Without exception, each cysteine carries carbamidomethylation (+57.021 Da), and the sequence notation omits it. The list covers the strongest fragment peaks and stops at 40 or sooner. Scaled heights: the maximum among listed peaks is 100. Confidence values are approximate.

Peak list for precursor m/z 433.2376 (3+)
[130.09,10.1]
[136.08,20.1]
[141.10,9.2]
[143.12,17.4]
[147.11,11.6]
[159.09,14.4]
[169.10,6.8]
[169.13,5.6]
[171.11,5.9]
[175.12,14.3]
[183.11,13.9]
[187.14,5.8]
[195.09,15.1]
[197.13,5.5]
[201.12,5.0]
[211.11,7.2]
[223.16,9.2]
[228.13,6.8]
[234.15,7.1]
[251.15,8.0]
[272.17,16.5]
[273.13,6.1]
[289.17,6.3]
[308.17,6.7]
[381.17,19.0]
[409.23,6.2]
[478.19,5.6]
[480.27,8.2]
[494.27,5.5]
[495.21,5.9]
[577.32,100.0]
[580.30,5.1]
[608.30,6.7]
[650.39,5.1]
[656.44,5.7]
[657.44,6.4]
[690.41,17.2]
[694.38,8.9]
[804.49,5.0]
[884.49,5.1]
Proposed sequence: LNWGHIPAHPR [near certain, 99%]
Modifications: none | Precursor mass error: +5.4 ppm | Cleavages seen: 8 of 10 | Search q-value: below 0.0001 | Taxon: Mus musculus | Stretches of unproven order: L1-N2, G4-H5
Marked peaks:
[130.09,10.1] ?
[136.08,20.1] ?
[141.10,9.2] PA-CO internal
[143.12,17.4] ?
[147.11,11.6] ?
[159.09,14.4] imm(W)
[169.10,6.8] PA internal
[169.13,5.6] ?
[171.11,5.9] ?
[175.12,14.3] y1
[183.11,13.9] ?
[187.14,5.8] ?
[195.09,15.1] GH internal
[197.13,5.5] ?
[201.12,5.0] ?
[211.11,7.2] b2-NH3
[223.16,9.2] HI-CO internal
[228.13,6.8] b2
[234.15,7.1] ?
[251.15,8.0] HI internal
[272.17,16.5] y2
[273.13,6.1] ?
[289.17,6.3] y5^2+
[308.17,6.7] GHI internal
[381.17,19.0] WGH internal
[409.23,6.2] y3
[478.19,5.6] ?
[480.27,8.2] y4
[494.27,5.5] ?
[495.21,5.9] NWGH internal
[577.32,100.0] y5
[580.30,5.1] a5
[608.30,6.7] b5
[650.39,5.1] ?
[656.44,5.7] ?
[657.44,6.4] ?
[690.41,17.2] y6
[694.38,8.9] ?
[804.49,5.0] ?
[884.49,5.1] y8

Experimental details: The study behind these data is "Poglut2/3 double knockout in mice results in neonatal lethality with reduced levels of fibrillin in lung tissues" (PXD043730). Source species: Mus musculus. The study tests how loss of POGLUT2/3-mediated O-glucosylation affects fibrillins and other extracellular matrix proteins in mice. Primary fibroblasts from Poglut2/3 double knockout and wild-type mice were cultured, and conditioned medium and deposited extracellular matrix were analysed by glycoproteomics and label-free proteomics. The enzyme used for digestion was trypsin. Note that the data were acquired on Q Exactive with HCD fragmentation.